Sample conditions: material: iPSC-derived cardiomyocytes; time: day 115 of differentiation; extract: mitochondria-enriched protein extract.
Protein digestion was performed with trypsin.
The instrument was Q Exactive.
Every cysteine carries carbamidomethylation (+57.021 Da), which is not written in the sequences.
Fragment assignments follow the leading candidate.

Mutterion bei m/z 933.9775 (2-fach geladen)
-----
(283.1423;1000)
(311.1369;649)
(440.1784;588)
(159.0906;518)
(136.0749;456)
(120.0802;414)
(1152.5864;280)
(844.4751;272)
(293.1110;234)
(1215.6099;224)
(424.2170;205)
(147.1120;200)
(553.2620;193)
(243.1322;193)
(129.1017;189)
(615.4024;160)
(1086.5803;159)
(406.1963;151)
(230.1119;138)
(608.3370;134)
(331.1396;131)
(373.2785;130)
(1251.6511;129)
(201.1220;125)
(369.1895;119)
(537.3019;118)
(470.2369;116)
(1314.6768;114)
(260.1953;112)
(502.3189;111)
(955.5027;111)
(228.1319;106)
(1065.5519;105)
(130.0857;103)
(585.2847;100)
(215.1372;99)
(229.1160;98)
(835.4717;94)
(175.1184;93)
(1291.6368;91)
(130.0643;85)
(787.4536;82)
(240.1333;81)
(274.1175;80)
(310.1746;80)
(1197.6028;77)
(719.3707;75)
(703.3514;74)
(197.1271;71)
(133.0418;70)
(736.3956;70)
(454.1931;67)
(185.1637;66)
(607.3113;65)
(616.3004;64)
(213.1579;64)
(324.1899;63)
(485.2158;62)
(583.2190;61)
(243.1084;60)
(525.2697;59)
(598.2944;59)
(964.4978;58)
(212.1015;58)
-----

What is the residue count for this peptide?
Length: 16 residues.

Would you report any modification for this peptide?
No, none.

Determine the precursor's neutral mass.
First m/z − 1.00728, then × 2: 1865.940 Da.

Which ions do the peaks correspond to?
y1-H2O (129.1017), y1-NH3 (130.0857), immonium Y (136.0749), y1 (147.1120), immonium W (159.0906), b2 (201.1220), y2 (310.1746), b3-H2O (369.1895), y3 (424.2170), b4-H2O (470.2369), y4 (537.3019), b5-H2O (598.2944), y5 (608.3370), b5 (616.3004), y6-NH3 (719.3707), y6 (736.3956), y8 (964.4978), y9 (1065.5519), y10 (1152.5864), y11 (1251.6511)

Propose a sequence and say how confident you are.
LSWTQVSTEVQALNYK [secure]

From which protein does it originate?
Titin (TTN, Q8WZ42, Homo sapiens), residues 25774 to 25789.

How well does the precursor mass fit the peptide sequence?
-6.4 ppm, based on a calculated m/z of 933.9834.

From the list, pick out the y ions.
y1, y2, y3, y4, y5, y6, y8, y9, y10 and y11.

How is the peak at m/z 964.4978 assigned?
m/z 964.4978, ion y8, the last 8 residues (EVQALNYK), charge 1+.